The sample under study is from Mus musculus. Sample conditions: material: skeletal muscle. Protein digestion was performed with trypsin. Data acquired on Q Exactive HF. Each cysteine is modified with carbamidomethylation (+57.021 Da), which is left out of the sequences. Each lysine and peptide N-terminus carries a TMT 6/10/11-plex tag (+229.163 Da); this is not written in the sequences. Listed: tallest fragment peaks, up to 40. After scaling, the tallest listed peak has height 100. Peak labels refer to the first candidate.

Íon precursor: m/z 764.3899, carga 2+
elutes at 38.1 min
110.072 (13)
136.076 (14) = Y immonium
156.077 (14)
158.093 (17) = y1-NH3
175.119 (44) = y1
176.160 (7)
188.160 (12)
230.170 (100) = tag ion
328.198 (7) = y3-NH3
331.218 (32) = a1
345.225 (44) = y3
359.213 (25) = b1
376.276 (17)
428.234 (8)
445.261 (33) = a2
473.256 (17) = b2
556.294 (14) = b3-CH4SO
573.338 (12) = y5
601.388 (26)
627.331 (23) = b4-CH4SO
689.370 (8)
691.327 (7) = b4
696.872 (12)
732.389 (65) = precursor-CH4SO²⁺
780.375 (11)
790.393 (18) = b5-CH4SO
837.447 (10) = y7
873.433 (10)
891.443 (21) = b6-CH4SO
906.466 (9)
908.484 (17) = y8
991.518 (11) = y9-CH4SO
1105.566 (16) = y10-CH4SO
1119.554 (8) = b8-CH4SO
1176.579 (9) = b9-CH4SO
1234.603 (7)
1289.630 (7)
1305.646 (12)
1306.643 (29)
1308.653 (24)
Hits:
1) ENM(ox)AYTVEGIR 99%
Modified residues: oxidation on M3 | Calculated mass: 1526.7602 Da | Error: +3.3 ppm | Matched intensity: 71% | Protein: Cytochrome b-c1 complex subunit 2, mitochondrial (Uqcrc2, Q9DB77) | Position in protein: 117-127 | Species: Mus musculus | Order taken from the database: Y5-T6, V7-E8, G9-I10